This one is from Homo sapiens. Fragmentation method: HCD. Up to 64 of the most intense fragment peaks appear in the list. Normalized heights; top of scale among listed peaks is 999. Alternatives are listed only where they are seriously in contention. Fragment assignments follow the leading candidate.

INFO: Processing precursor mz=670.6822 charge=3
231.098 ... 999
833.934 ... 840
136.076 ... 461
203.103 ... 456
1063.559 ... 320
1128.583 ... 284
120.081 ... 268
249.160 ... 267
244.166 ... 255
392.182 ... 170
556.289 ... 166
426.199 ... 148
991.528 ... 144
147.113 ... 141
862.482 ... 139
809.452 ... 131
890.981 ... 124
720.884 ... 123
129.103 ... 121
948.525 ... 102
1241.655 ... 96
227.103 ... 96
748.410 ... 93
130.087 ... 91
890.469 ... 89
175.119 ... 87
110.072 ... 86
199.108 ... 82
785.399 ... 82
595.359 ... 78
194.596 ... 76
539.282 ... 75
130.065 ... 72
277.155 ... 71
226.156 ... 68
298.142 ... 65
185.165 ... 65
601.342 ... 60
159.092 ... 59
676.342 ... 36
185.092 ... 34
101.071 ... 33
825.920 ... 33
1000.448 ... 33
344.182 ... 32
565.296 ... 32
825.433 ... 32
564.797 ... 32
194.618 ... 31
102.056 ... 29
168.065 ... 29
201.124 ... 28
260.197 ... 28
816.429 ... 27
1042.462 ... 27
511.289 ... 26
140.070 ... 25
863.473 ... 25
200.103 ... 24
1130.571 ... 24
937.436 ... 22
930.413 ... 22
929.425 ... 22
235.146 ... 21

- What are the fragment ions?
  231.098 (b2), 833.934 (y14^2), 203.103 (a2), 1128.583 (y9), 120.081 (imm F), 556.289 (y14^3), 426.199 (internal-PEAQ), 991.528 (y8), 862.482 (y7), 720.884 (y12^2), 1241.655 (y10), 227.103 (internal-PE), 890.469 (y15^2), 175.119 (y1), 110.072 (imm H), 199.108 (internal-PE-28), 785.399 (y13^2), 539.282 (internal-PEAQI), 298.142 (internal-PEA), 676.342 (internal-PEAQIH), 101.071 (imm Q), 344.182 (b3), 565.296 (y9^2 M+1), 564.797 (y9^2), 102.056 (imm E), 200.103 (internal-AQ)

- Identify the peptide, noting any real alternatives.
  TEIPEAQIHEGFQELLR - secure, 99%